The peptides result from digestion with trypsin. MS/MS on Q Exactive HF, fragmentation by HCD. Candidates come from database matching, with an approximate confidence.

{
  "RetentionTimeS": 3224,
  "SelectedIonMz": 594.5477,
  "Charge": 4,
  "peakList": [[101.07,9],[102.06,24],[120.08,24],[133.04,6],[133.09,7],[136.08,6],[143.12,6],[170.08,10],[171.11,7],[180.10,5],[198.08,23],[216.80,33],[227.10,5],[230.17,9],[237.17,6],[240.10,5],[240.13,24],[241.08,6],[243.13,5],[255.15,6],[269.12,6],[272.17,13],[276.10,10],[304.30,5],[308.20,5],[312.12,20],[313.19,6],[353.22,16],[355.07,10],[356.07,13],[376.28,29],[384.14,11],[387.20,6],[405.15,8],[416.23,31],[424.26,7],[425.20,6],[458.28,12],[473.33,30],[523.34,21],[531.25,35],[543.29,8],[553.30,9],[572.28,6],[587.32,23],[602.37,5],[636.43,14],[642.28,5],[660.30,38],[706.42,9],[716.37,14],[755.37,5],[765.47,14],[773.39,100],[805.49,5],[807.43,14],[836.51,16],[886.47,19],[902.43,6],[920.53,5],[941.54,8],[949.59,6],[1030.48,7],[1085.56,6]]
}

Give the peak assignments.
272.17 y2 +PR | 180.10 y3^2 +S | 416.23 y4 +G | 531.25 y5 +D | 660.30 y6 +E | 902.43 y8 +EL | 1030.48 y9 +Q | 458.28 b2 +[TMT6plex]-DL | 587.32 b3 +E | 716.37 b4 +E | 773.39 b5 +G | 886.47 b6 +I | 255.15 y2-NH3 | 642.28 y6-H2O | 755.37 b5-H2O | 313.19 internal IQA | 405.15 internal M[Oxidation]QE | 101.07 Q immonium | 102.06 E immonium | 230.17 tag ion

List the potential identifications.
- [TMT6plex]-DLEEGIQALM[Oxidation]QELEDGSPR (prob. 99%)

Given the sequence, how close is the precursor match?
The mass error is +3.9 ppm, as the calculated m/z is 594.5454.

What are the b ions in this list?
b2, b3, b4, b5 and b6.